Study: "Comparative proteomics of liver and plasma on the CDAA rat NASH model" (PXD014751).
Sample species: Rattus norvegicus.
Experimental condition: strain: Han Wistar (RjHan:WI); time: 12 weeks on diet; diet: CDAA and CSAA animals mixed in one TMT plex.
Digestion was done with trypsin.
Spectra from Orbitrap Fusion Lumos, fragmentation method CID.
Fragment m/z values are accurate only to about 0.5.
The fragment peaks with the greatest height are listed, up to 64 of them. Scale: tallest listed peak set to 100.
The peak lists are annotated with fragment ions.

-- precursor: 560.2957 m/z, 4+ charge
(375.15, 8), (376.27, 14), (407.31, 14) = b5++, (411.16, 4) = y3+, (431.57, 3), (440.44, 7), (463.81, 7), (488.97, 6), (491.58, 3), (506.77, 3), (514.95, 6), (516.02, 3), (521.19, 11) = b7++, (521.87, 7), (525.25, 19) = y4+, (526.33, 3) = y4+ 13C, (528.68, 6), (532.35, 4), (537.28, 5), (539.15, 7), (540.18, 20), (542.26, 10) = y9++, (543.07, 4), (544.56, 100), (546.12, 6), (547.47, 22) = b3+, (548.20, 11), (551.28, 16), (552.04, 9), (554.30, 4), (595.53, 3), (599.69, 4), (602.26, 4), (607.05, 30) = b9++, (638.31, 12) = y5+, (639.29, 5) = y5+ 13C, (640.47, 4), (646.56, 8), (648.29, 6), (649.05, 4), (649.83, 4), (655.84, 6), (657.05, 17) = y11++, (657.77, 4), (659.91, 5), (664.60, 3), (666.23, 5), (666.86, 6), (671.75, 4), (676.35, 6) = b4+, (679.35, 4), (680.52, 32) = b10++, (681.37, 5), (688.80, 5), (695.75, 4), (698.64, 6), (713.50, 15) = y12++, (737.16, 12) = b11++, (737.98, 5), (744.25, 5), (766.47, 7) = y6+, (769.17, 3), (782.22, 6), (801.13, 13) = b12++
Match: [TMT6plex]-M[Oxidation]GLEHIDNGFLQLNHVR
Estimated confidence: 99%
Modifications: a TMT 6/10/11-plex tag on the N-terminus and oxidation on M1
Matched intensity: 38%
From protein: Peroxisomal acyl-coenzyme A oxidase 2 (Acox2, P97562)
Location: 245-261
Protein's organism: Rattus norvegicus